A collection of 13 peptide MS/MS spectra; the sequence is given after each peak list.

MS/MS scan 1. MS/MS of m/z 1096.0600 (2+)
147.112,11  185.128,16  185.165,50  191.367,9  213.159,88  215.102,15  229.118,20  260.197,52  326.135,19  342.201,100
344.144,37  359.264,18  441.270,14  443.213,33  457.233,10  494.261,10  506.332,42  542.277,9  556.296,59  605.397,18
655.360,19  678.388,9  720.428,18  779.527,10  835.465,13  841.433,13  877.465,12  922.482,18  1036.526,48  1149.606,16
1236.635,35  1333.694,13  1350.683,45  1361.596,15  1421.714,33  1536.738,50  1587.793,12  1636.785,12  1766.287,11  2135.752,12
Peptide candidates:
#1 IVEVDVDANSLNSN[Deamidated]DVFVLK [almost certain]
Mods: deamidation on N14
Elemental formula: C96H155N23O35
Explained intensity: 85%
Backbone bonds with an ion: 18 of 19
Observed mass: 2190.105 Da
Peak identities: 147.112 = y1+, 185.165 = a2+, 213.159 = b2+, 215.102 = internal VD, 229.118 = internal VE, 260.197 = y2+, 326.135 = internal EVD-H2O, 342.201 = b3+, 344.144 = internal EVD, 359.264 = y3+, 441.270 = b4+, 443.213 = internal VEVD, 506.332 = y4+, 556.296 = b5+, 605.397 = y5+, 655.360 = b6+, 720.428 = y6+, 835.465 = y7+, 841.433 = b8+, 922.482 = y8+, 1036.526 = y9+, 1149.606 = y10+, 1236.635 = y11+, 1350.683 = y12+, 1421.714 = y13+, 1536.738 = y14+

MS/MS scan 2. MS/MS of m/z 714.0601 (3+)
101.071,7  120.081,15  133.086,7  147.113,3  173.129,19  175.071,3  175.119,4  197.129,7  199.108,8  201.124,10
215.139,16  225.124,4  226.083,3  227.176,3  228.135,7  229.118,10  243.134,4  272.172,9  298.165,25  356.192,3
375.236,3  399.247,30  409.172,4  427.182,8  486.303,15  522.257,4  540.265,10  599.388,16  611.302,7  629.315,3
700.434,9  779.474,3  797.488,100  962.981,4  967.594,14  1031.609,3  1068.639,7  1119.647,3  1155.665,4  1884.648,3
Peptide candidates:
#1 ELDSLALNQSTGLPTLTLPR picked at isotope +1 [highly likely]
Mods: none
Elemental formula: C93H159N25O32
Explained intensity: 79%
Backbone bonds with an ion: 11 of 19
Observed mass: 2139.158 Da (M+1 peak)
Peak identities: 101.071 = immonium Q, 173.129 = internal SL-CO, 175.119 = y1+, 199.108 = internal PT, 201.124 = internal SL, 215.139 = a2+, 225.124 = b2-H2O+, 228.135 = internal LN, 229.118 = internal LD, 243.134 = b2+, 272.172 = y2+, 356.192 = internal LNQ, 399.247 = y7++, 427.182 = b4-H2O+, 486.303 = y4+, 540.265 = b5-H2O+, 599.388 = y5+, 611.302 = b6-H2O+, 629.315 = b6+, 700.434 = y6+, 779.474 = y7-H2O+, 797.488 = y7+, 967.594 = y9+, 1068.639 = y10+, 1155.665 = y11+

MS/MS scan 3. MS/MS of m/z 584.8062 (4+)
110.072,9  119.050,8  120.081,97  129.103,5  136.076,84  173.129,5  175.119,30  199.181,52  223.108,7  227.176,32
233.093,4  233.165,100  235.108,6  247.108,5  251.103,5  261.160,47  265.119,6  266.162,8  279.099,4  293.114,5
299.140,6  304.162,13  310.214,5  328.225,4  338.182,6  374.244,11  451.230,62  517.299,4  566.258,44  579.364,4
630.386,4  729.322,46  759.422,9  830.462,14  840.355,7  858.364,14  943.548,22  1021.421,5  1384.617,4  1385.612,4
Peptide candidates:
#1 LFLLTVHKLSYYEYDFER [almost certain]
Mods: none
Elemental formula: C113H162N24O30
Explained intensity: 89%
Backbone bonds with an ion: 10 of 17
Observed mass: 2335.196 Da
Peak identities: 110.072 = immonium H, 120.081 = immonium F, 136.076 = immonium Y, 175.119 = y1+, 199.181 = internal LL-CO, 223.108 = internal SY-CO, 227.176 = internal LL, 233.093 = internal SY-H2O, 233.165 = a2+, 251.103 = internal SY, 261.160 = b2+, 265.119 = internal YE-CO, 266.162 = internal HK, 279.099 = internal YD, 293.114 = internal YE, 304.162 = y2+, 310.214 = internal LLT-H2O, 328.225 = internal LLT, 338.182 = internal TVH, 374.244 = b3+, 451.230 = y3+, 566.258 = y4+, 729.322 = y5+, 840.355 = y6-H2O+, 858.364 = y6+, 1021.421 = y7+, 1384.617 = y10+, 1385.612 = y10+ 13C

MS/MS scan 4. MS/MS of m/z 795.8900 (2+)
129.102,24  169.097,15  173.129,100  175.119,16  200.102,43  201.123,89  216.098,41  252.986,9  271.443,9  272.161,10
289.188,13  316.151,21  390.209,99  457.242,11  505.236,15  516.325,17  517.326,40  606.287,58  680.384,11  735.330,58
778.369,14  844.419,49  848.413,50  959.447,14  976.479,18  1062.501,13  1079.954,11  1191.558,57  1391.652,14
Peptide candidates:
#1 TVAQSQQLETN[Deamidated]SQR [highly likely]
Mods: deamidation on N11
Elemental formula: C63H107N21O27
Explained intensity: 72%
Backbone bonds with an ion: 10 of 13
Observed mass: 1589.765 Da
Peak identities: 173.129 = a2+, 175.119 = y1+, 200.102 = internal AQ, 201.123 = b2+, 216.098 = internal QS, 272.161 = b3+, 390.209 = y3+, 457.242 = internal SQQL, 505.236 = y4+, 606.287 = y5+, 735.330 = y6+, 848.413 = y7+, 959.447 = y8-NH3+, 976.479 = y8+, 1191.558 = y10+

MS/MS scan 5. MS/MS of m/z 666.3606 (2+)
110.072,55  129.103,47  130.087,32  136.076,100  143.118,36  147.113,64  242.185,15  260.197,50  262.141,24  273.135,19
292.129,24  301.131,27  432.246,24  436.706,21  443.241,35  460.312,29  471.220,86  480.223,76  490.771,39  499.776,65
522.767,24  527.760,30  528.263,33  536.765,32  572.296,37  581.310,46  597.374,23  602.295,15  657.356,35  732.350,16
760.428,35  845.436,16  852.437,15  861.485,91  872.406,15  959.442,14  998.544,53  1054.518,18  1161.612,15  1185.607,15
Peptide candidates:
#1 GLYHTYHSLLK [almost certain]
Mods: none
Elemental formula: C63H94N16O16
Explained intensity: 87%
Backbone bonds with an ion: 9 of 10
Observed mass: 1330.707 Da
Peak identities: 110.072 = immonium H, 129.103 = y1-H2O+, 130.087 = y1-NH3+, 136.076 = immonium Y, 143.118 = a2+, 147.113 = y1+, 242.185 = y2-H2O+, 260.197 = y2+, 273.135 = internal YH-CO, 301.131 = internal YH, 436.706 = b7++, 460.312 = y4+, 471.220 = b8-H2O++, 480.223 = b8++, 490.771 = y8-H2O++, 499.776 = y8++, 527.760 = b9-H2O++, 528.263 = b9-H2O++ 13C, 536.765 = b9++, 572.296 = y9-H2O++, 581.310 = y9++, 597.374 = y5+, 657.356 = prec-H2O++, 760.428 = y6+, 861.485 = y7+, 872.406 = b7+, 959.442 = b8+, 998.544 = y8+, 1054.518 = b9-H2O+, 1161.612 = y9+, 1185.607 = b10+

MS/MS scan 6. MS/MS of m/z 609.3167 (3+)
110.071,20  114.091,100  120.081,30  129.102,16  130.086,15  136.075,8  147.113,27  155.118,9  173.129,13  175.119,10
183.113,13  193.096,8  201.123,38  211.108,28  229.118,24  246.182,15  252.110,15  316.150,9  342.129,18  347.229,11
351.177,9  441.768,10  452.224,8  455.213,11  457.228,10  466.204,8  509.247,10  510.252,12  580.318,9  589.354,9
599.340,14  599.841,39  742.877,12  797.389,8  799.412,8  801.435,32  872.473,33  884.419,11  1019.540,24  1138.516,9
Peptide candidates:
#1 [Acetyl]-VSLDVNHFAPDELTVK [almost certain]
Mods: acetylation on the N-terminus
Elemental formula: C82H128N20O27
Explained intensity: 73%
Backbone bonds with an ion: 10 of 15
Observed mass: 1824.928 Da
Peak identities: 110.071 = immonium H, 114.091 = a1+, 120.081 = immonium F, 129.102 = y1-H2O+, 130.086 = y1-NH3+, 147.113 = y1+, 201.123 = a2+, 211.108 = b2-H2O+, 229.118 = b2+, 246.182 = y2+, 252.110 = internal NH, 316.150 = internal SLD, 342.129 = internal PDE, 347.229 = y3+, 351.177 = internal VNH, 455.213 = internal PDEL, 457.228 = b4+, 466.204 = internal DVNH, 589.354 = y5+, 742.877 = y13++, 799.412 = y14++, 801.435 = y7+, 872.473 = y8+, 1019.540 = y9+

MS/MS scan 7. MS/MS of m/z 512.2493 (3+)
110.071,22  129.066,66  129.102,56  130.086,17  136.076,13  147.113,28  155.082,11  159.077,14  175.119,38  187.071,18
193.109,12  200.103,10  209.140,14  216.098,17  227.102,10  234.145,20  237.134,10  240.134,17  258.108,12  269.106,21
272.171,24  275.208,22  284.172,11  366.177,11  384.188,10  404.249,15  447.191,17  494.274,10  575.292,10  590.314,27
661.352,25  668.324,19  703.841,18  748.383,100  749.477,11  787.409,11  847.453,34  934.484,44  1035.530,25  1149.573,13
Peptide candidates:
#1 GAAGENTSVSAGEEKK [almost certain]
Mods: none
Elemental formula: C61H103N19O27
Explained intensity: 67%
Backbone bonds with an ion: 12 of 15
Observed mass: 1533.726 Da
Peak identities: 129.066 = b2+, 129.102 = y1-H2O+, 130.086 = y1-NH3+, 147.113 = y1+, 159.077 = internal SA, 187.071 = internal GE, 200.103 = b3+, 216.098 = internal NT, 258.108 = internal AGE, 275.208 = y2+, 404.249 = y3+, 575.292 = y11++, 590.314 = y5+, 661.352 = y6+, 668.324 = y13++, 703.841 = y14++, 748.383 = y7+, 847.453 = y8+, 934.484 = y9+, 1035.530 = y10+, 1149.573 = y11+

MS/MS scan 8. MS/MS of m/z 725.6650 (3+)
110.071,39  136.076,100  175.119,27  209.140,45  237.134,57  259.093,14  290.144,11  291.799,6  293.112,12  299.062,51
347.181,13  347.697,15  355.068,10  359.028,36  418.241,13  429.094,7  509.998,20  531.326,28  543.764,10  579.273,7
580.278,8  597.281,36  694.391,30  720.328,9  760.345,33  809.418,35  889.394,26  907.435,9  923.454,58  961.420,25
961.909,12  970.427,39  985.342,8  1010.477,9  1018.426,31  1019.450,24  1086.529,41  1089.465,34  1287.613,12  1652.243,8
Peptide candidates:
#1 HVQTMYEEAYNDYLKDR [almost certain]
Mods: none
Elemental formula: C95H139N25O32S
Explained intensity: 76%
Backbone bonds with an ion: 14 of 16
Observed mass: 2173.973 Da
Peak identities: 110.071 = immonium H, 136.076 = immonium Y, 175.119 = y1+, 209.140 = a2+, 237.134 = b2+, 259.093 = internal EE, 290.144 = y2+, 293.112 = internal YE, 347.181 = b3-H2O+, 347.697 = y5++, 418.241 = y3+, 531.326 = y4+, 543.764 = y8++, 579.273 = y9++, 597.281 = b5+, 694.391 = y5+, 760.345 = b6+, 809.418 = y6+, 889.394 = b7+, 923.454 = y7+, 961.420 = y15-NH3++, 1010.477 = y16-H2O++, 1018.426 = b8+, 1019.450 = y16++, 1086.529 = y8+, 1089.465 = b9+

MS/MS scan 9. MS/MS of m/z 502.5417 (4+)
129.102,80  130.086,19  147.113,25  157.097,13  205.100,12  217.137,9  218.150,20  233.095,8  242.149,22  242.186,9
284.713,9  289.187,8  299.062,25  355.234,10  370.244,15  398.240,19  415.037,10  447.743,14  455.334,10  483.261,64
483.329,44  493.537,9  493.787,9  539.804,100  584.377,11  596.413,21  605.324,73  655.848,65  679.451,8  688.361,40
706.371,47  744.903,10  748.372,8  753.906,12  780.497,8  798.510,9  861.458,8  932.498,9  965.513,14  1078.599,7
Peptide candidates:
#1 LKGAILTTMLATRNFSAAK [almost certain]
Mods: none
Elemental formula: C89H155N25O25S
Explained intensity: 79%
Backbone bonds with an ion: 12 of 18
Observed mass: 2006.138 Da
Peak identities: 129.102 = y1-H2O+, 130.086 = y1-NH3+, 147.113 = y1+, 205.100 = internal TM-CO, 218.150 = y2+, 233.095 = internal TM, 242.149 = internal GAI, 242.186 = b2+, 289.187 = y3+, 355.234 = internal GAIL, 370.244 = b4+, 447.743 = y8++, 455.334 = a5+, 483.261 = y9++, 483.329 = b5+, 539.804 = y10++, 596.413 = b6+, 605.324 = y11++, 655.848 = y12++, 679.451 = b7-H2O+, 706.371 = y13++, 753.906 = y14-H2O++, 780.497 = b8-H2O+, 798.510 = b8+, 965.513 = y9+, 1078.599 = y10+

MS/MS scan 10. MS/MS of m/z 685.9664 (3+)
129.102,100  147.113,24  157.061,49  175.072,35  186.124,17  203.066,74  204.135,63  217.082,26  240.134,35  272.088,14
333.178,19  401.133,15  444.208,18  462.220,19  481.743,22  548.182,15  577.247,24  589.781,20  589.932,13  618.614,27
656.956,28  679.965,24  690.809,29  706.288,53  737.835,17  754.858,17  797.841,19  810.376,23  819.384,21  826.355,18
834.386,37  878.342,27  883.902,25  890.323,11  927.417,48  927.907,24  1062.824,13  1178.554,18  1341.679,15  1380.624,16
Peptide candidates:
#1 SDSEEKSDSEKKEDEEGK [almost certain]
Mods: none
Elemental formula: C80H130N22O41
Explained intensity: 82%
Backbone bonds with an ion: 15 of 17
Observed mass: 2054.877 Da
Peak identities: 129.102 = y1-H2O+, 147.113 = y1+, 175.072 = a2+, 186.124 = y2-H2O+, 203.066 = b2+, 204.135 = y2+, 217.082 = internal SE, 272.088 = b3-H2O+, 333.178 = y3+, 401.133 = b4-H2O+, 444.208 = y4-H2O+, 462.220 = y4+, 481.743 = y8++, 548.182 = b5+, 577.247 = y5+, 589.781 = y10++, 618.614 = y16+++, 656.956 = y17+++, 679.965 = prec-H2O+++, 690.809 = y12++, 706.288 = y6+, 754.858 = y13++, 797.841 = b14++, 810.376 = y14-H2O++, 819.384 = y14++, 834.386 = y7+, 878.342 = b8+, 883.902 = y15++, 927.417 = y16++, 1178.554 = y10+, 1380.624 = y12+

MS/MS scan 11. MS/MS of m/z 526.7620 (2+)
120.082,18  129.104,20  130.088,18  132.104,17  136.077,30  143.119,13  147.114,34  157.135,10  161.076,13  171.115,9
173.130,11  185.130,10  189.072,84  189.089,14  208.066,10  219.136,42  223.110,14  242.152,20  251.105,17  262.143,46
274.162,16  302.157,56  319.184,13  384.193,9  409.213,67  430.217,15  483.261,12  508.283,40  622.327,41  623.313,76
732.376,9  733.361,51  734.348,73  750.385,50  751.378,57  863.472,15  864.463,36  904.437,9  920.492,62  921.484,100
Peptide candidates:
#1 MGIQN[Deamidated]VFDK [highly likely]
#2 MGIQ[Deamidated]NVFDK [less likely]
Mods: deamidation on N5
Elemental formula: C46H73N11O15S
Explained intensity: 69%
Backbone bonds with an ion: 8 of 8
Observed mass: 1051.509 Da
Peak identities, taking the likeliest candidate: 120.082 = immonium F, 129.104 = y1-H2O+, 130.088 = y1-NH3+, 143.119 = internal GI-CO, 147.114 = y1+, 161.076 = a2+, 171.115 = internal GI, 189.072 = b2+, 242.152 = internal IQ, 262.143 = y2+, 274.162 = a3+, 302.157 = b3+, 409.213 = y3+, 430.217 = b4+, 508.283 = y4+, 623.313 = y5+, 733.361 = y6-H2O+, 734.348 = y6-NH3+, 751.378 = y6+, 864.463 = y7+, 921.484 = y8+

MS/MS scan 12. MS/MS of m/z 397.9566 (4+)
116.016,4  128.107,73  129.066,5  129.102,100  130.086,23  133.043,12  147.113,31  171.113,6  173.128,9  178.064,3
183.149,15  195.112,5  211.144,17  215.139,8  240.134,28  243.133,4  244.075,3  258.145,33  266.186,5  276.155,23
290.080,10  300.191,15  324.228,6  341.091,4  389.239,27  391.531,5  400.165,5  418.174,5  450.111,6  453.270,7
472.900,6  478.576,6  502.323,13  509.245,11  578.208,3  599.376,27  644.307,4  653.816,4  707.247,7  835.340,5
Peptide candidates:
#1 [Acetyl]-LKEC[Carbamidomethyl]C[Carbamidomethyl]EKPLLEK [almost certain]
Mods: acetylation on the N-terminus, carbamidomethylation on C4 and carbamidomethylation on C5
Elemental formula: C68H117N17O22S2
Explained intensity: 82%
Backbone bonds with an ion: 6 of 11
Observed mass: 1587.797 Da
Peak identities: 128.107 = a1+, 129.102 = y1-H2O+, 130.086 = y1-NH3+, 133.043 = immonium C(cam), 147.113 = y1+, 183.149 = internal PL-CO, 211.144 = internal PL, 215.139 = internal LE-CO, 243.133 = internal LE, 258.145 = y2-H2O+, 266.186 = b2-H2O+, 276.155 = y2+, 290.080 = internal EC[Carbamidomethyl], 300.191 = y5++, 324.228 = internal PLL, 389.239 = y3+, 400.165 = internal KEC[Carbamidomethyl]-H2O, 418.174 = internal KEC[Carbamidomethyl], 450.111 = internal EC[Carbamidomethyl]C[Carbamidomethyl], 453.270 = internal PLLE, 478.576 = y11+++, 502.323 = y4+, 578.208 = internal KEC[Carbamidomethyl]C[Carbamidomethyl], 599.376 = y5+, 644.307 = y10-H2O++

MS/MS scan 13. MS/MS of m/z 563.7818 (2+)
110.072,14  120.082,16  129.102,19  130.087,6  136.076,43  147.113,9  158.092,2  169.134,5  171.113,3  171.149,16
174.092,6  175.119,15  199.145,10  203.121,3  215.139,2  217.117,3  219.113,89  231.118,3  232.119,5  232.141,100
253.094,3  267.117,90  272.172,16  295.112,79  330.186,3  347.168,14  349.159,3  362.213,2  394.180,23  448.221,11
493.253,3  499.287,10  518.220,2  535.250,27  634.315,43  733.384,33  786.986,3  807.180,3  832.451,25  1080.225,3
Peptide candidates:
#1 YMVVVSTN[Deamidated]GR [almost certain]
Mods: deamidation on N8
Elemental formula: C48H79N13O16S
Explained intensity: 70%
Backbone bonds with an ion: 7 of 9
Observed mass: 1125.549 Da
Peak identities: 136.076 = immonium Y, 158.092 = y1-NH3+, 171.149 = internal VV-CO, 175.119 = y1+, 199.145 = internal VV, 203.121 = internal MV-CO, 231.118 = internal MV, 232.141 = y2+, 267.117 = a2+, 295.112 = b2+, 330.186 = internal MVV, 347.168 = y3+, 394.180 = b3+, 493.253 = b4+, 518.220 = y5-NH3+, 535.250 = y5+, 634.315 = y6+, 733.384 = y7+, 832.451 = y8+

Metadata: This one is from Homo sapiens. The digesting enzyme was trypsin. The method of fragmentation was HCD.